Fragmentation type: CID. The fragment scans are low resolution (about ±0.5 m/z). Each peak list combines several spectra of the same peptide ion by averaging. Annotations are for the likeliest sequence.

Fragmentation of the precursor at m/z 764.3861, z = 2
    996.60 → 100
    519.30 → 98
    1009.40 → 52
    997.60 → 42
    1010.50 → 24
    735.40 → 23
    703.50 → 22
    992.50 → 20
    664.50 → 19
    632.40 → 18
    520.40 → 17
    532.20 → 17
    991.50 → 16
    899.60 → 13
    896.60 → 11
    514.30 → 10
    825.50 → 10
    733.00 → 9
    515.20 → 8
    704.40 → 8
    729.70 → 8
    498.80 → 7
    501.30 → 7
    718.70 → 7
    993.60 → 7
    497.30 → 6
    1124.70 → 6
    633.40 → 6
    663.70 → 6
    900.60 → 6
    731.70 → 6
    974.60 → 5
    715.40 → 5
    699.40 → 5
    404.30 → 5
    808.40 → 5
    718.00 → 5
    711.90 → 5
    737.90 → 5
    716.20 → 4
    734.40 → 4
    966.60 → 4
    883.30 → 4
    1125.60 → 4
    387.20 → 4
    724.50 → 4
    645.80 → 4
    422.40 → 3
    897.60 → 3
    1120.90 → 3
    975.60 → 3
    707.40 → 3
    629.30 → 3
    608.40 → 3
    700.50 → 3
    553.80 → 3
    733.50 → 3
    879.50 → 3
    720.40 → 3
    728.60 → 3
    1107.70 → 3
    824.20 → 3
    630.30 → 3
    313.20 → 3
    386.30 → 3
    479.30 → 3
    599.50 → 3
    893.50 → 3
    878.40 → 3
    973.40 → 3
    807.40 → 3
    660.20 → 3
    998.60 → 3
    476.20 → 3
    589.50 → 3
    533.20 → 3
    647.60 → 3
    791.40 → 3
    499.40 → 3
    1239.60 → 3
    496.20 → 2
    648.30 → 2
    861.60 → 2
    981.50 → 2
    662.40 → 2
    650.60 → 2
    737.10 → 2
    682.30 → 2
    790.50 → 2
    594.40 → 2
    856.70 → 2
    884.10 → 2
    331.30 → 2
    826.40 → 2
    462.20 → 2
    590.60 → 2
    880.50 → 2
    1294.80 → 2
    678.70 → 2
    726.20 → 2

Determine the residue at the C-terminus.
K = lysine.

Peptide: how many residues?
15 residues long.

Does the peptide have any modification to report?
Negative.

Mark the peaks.
422.40 y(4), 519.30 y(5) +P, 632.40 y(6) +I, 703.50 y(7) +A, 899.60 y(9) +PV, 996.60 y(10) +P, 1124.70 y(11) +Q, 1239.60 y(12) +D, 532.20 b(5), 629.30 b(6) +P, 825.50 b(8) +PV, 896.60 b(9) +A, 1009.40 b(10) +I, 501.30 y(5)-H2O, 387.20 b(4)-NH3, 514.30 b(5)-H2O, 807.40 b(8)-H2O, 808.40 b(8)-NH3, 878.40 b(9)-H2O, 879.50 b(9)-NH3, 991.50 b(10)-H2O, 992.50 b(10)-NH3, 520.40 y(5) isotope, 533.20 b(5) isotope, 633.40 y(6) isotope, 704.40 y(7) isotope, 826.40 b(8) isotope, 880.50 b(9)-NH3 isotope, 897.60 b(9) isotope, 900.60 y(9) isotope, 993.60 b(10)-NH3 isotope, 997.60 y(10) isotope, 1010.50 b(10) isotope, 1125.60 y(11) isotope

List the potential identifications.
SNSDQPPVAIPSTSK (almost certain)

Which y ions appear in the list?
y4, y5, y6, y7, y9, y10, y11 and y12.

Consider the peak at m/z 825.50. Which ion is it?
m/z 825.50 is b(8): the first 8 residues (SNSDQPPV), charge 1+.